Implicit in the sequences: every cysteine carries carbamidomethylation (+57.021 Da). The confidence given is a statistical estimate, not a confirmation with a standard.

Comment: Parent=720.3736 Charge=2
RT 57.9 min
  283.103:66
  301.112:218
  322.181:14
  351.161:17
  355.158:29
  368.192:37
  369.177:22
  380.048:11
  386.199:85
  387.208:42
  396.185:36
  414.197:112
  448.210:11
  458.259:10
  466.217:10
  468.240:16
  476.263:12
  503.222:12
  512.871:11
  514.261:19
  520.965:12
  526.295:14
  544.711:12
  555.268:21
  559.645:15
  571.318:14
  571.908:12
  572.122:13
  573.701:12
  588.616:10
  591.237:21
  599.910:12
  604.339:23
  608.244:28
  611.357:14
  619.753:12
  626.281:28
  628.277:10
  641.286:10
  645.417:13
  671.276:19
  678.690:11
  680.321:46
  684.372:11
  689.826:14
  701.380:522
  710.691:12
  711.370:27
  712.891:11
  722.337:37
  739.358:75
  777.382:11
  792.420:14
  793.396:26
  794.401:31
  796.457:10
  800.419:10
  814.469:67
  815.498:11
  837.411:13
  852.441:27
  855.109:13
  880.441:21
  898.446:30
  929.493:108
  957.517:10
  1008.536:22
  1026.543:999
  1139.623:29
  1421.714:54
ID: EGNLPDIPQELSK [99%]
Mods: none; Formula: C62H102N16O23; Matched intensity: 74%; Backbone bonds with an ion: 7 of 12; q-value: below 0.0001; Taxon: Bos taurus; Order taken from the database: E1-N3, E10-K13
Peak identities: b3-18 at 283.103, b3 at 301.112, int PQE at 355.158, b4-18 at 396.185, b4 at 414.197, y4-18 at 458.259, int IPQE at 468.240, y4 at 476.263, y5 at 604.339, b6 at 626.281, int PDIPQE at 680.321, y6 at 701.380, precursor-18^2 at 711.370, b7-17 at 722.337, b7 at 739.358, y7-18 at 796.457, y7 at 814.469, y8 at 929.493, y9-18 at 1008.536, y9 at 1026.543, y10 at 1139.623

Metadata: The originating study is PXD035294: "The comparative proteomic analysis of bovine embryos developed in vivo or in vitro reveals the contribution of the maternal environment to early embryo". Taxonomy: Bos taurus. Enzyme used for proteolysis: trypsin. Mass spectrometer: timsTOF.